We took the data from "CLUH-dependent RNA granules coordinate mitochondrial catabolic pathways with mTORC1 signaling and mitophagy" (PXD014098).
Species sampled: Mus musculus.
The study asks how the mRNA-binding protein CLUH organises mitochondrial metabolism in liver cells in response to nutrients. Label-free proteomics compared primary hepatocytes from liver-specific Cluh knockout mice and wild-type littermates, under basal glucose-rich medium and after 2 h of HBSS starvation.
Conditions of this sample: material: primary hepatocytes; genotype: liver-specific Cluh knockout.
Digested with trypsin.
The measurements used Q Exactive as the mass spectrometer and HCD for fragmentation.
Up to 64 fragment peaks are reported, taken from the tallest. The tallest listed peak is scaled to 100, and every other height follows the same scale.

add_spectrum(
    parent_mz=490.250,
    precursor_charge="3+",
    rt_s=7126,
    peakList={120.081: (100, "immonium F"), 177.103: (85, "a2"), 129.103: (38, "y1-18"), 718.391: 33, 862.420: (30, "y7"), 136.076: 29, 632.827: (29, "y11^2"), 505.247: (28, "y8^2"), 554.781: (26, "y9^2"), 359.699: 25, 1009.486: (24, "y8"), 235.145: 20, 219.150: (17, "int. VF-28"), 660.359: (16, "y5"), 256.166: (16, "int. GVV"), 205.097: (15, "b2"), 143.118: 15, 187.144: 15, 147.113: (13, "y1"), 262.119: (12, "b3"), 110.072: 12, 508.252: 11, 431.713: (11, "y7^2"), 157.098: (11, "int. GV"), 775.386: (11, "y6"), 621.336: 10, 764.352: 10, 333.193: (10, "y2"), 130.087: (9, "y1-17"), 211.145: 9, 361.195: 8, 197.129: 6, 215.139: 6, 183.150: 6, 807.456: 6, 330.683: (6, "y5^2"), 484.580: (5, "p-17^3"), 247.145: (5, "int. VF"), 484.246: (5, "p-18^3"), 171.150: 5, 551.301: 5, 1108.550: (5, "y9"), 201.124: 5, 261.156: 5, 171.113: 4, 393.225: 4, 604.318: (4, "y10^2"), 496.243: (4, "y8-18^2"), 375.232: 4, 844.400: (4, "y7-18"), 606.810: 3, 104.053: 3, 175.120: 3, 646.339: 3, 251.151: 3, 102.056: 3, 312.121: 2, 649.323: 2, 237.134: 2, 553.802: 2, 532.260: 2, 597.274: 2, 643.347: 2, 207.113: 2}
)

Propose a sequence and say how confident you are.
GFGVVFSN(deam)GNRWK
Confidence: high
Other possibilities: -

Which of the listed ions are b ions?
b2 and b3.

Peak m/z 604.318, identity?
The peak at m/z 604.318 belongs to y10^2, i.e. the last 10 residues (VVFSNGNRWK), charge 2+.